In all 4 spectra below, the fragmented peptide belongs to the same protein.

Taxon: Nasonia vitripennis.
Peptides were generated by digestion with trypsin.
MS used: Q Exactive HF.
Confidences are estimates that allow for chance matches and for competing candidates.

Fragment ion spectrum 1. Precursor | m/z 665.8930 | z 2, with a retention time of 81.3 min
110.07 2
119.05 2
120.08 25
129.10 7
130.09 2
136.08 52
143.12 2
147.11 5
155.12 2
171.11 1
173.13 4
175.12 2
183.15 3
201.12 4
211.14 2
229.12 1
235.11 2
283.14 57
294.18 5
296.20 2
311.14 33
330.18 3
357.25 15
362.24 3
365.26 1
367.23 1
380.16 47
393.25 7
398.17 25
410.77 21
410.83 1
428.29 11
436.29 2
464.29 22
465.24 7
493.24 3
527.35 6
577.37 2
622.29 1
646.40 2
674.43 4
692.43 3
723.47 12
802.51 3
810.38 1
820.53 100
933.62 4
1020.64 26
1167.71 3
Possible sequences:
  YFSLPPVVAPLK	99%
Peak assignments: {"y8": 820.53, "a2": 283.14, "immonium Y": 136.08, "b3-H2O": 380.16, "b2": 311.14, "y10": 1020.64, "b3": 398.17, "immonium F": 120.08, "PPVVA internal": 464.29, "y8^2+": 410.77, "y3": 357.25, "y7": 723.47, "y4": 428.29, "y1-H2O": 129.10, "PPVV internal": 393.25, "y5": 527.35, "PPV internal": 294.18, "y1": 147.11, "y9": 933.62, "SL internal": 201.12, "SL-CO internal": 173.13, "b4-H2O": 493.24, "LP-CO internal": 183.15, "y7^2+": 362.24, "y11": 1167.71, "FS internal": 235.11, "LP internal": 211.14, "PVVAPL internal": 577.37, "VA-CO internal": 143.12, "PVV internal": 296.20, "y1-NH3": 130.09, "VA internal": 171.11, "PVVA internal": 367.23}

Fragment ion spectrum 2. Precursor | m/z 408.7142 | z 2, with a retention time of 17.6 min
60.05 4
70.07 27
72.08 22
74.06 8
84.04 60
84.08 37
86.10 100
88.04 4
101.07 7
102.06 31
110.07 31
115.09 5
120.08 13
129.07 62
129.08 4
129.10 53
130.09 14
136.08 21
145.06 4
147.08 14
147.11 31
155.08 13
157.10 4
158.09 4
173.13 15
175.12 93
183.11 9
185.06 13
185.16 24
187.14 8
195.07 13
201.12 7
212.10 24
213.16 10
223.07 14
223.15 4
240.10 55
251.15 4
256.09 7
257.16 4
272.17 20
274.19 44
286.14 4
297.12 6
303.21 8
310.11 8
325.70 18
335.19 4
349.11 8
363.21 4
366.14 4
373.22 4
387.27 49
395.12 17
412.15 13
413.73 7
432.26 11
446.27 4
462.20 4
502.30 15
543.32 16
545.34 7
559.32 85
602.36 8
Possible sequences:
  EQGDLVR	98%
Peak assignments: {"immonium L/I": 86.10, "y1": 175.12, "y5": 559.32, "immonium E-H2O": 84.04, "b2-H2O": 240.10, "y3": 387.27, "y2": 274.19, "a1": 102.06, "LV-CO internal": 185.16, "immonium V": 72.08, "y4": 502.30, "b4-H2O": 412.15, "LV internal": 213.16, "immonium Q": 101.07, "b3-H2O": 297.12, "GDL internal": 286.14, "immonium D": 88.04, "y1-NH3": 158.09, "y6-H2O^2+": 335.19, "y2-NH3": 257.16}

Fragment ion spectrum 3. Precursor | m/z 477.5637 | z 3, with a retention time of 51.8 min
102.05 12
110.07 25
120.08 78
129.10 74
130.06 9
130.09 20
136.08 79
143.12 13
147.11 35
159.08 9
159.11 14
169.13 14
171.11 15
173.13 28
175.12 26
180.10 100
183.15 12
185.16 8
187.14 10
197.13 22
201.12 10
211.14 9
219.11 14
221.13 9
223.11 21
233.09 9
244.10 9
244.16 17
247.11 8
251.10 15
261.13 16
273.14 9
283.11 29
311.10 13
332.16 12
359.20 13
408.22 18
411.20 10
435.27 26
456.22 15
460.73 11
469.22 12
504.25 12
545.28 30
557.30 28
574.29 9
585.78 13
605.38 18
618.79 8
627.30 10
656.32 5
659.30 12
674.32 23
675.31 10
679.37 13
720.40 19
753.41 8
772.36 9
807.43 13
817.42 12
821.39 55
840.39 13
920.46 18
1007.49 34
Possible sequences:
  IM[Oxidation]YSVFEHNFK	99%
Peak assignments: {"immonium Y": 136.08, "immonium F": 120.08, "y1-H2O": 129.10, "y6": 821.39, "y1": 147.11, "y8": 1007.49, "y4": 545.28, "immonium H": 110.07, "y5": 674.32, "b2-CH4SO": 197.13, "y1-NH3": 130.09, "y7": 920.46, "y3": 408.22, "b2": 261.13, "y9^2+": 585.78, "y10^2+": 659.30, "y8^2+": 504.25, "immonium E": 102.05, "y7^2+": 460.73, "y10-CH4SO^2+": 627.30, "y6^2+": 411.20, "y4^2+": 273.14, "y5-H2O": 656.32}

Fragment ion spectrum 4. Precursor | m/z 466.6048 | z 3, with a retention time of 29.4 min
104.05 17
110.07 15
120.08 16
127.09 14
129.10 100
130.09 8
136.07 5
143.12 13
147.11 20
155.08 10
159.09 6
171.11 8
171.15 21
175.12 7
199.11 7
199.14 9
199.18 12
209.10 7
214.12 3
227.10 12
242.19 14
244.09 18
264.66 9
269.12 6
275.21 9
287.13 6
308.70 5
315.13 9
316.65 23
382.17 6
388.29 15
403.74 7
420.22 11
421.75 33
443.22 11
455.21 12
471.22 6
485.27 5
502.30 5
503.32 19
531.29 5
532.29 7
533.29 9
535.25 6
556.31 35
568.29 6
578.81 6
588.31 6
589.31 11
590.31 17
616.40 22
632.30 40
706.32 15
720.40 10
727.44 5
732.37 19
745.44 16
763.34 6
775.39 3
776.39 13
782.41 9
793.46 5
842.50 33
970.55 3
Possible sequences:
  LKADGAPELDIKK	99%
Peak assignments: {"y1-H2O": 129.10, "b6": 556.31, "y7": 842.50, "y7^2+": 421.75, "y5": 616.40, "y1": 147.11, "y4": 503.32, "ADG internal": 244.09, "y6": 745.44, "y3": 388.29, "b2": 242.19, "PELD internal": 455.21, "y2": 275.21, "b8": 782.41, "ADGA internal": 315.13, "y1-NH3": 130.09, "y11^2+": 578.81, "PELDI internal": 568.29, "y6-H2O": 727.44, "b5": 485.27, "y5^2+": 308.70, "y9": 970.55}

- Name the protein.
  Glycine--tRNA ligase (100123216, A0A7M7GBT4).

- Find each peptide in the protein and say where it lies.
  EQGDLVR (77-83), LKADGAPELDIKK (85-97), IMYSVFEHNFK (588-598), YFSLPPVVAPLK (608-619).

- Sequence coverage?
  Out of 737 residues, 43; that is 6%.